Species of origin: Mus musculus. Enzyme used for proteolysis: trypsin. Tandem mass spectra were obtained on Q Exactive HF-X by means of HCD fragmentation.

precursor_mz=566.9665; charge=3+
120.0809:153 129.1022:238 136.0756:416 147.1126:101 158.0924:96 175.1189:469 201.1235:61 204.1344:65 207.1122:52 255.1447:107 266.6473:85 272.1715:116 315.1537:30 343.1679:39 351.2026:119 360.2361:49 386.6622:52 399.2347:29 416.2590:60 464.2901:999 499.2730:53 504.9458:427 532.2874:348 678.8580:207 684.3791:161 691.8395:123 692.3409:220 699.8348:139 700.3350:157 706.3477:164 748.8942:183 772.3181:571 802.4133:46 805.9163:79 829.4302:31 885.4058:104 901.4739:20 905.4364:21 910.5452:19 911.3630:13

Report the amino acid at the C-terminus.
R, that is, arginine.

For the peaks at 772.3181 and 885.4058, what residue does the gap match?
gap=113.0877; residue=leucine or isoleucine (L/I); residue mass=113.0841

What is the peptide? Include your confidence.
ADRENADIIREQIR
Match probability: 99%
Runners-up: -

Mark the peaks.
158.0924 -> y1-NH3; 175.1189 -> y1; 343.1679 -> b3; 351.2026 -> y5^2; 386.6622 -> b7^2; 399.2347 -> y3-NH3; 416.2590 -> y3; 464.2901 -> y7^2; 504.9458 -> y12^3; 678.8580 -> y11^2; 684.3791 -> y5-NH3; 706.3477 -> b12^2; 772.3181 -> b7; 805.9163 -> y13-NH3^2; 885.4058 -> b8; 910.5452 -> y7-NH3